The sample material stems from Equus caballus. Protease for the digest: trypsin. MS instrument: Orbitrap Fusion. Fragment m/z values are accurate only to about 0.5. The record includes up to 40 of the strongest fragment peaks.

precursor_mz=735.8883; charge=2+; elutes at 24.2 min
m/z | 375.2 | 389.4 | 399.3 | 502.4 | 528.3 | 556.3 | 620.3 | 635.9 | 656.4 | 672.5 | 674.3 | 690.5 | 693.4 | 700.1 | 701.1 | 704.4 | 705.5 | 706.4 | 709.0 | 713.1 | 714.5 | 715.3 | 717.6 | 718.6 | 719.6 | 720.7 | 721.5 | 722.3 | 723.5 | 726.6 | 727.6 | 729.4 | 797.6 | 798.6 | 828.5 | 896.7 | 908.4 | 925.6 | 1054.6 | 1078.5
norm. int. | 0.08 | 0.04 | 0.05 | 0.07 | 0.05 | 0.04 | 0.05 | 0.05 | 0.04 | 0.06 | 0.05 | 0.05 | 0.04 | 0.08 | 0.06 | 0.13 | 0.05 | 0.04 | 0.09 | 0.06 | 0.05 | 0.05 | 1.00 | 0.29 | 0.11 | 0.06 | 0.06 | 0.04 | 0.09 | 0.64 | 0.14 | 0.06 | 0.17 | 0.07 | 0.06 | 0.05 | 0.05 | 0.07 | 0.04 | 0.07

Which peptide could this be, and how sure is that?
EASEEQPVVILEK
Est. probability: 0.99

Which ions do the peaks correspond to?
y3 (389.4); y4 (502.4); b5-H2O (528.3); y11^2 (635.9); b6-H2O (656.4); b6 (674.3); precursor-H2O^2 (726.6); y7 (797.6); y7 iso1 (798.6); y8 (925.6)

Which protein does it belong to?
Nuclear autoantigenic sperm protein (NASP, A0A5F5PSF2), residues 315 to 327.

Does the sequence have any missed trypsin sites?
None were missed.

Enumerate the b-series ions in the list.
b6.

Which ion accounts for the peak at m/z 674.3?
That peak, m/z 674.3, is b6: the first 6 residues (EASEEQ), charge 1+.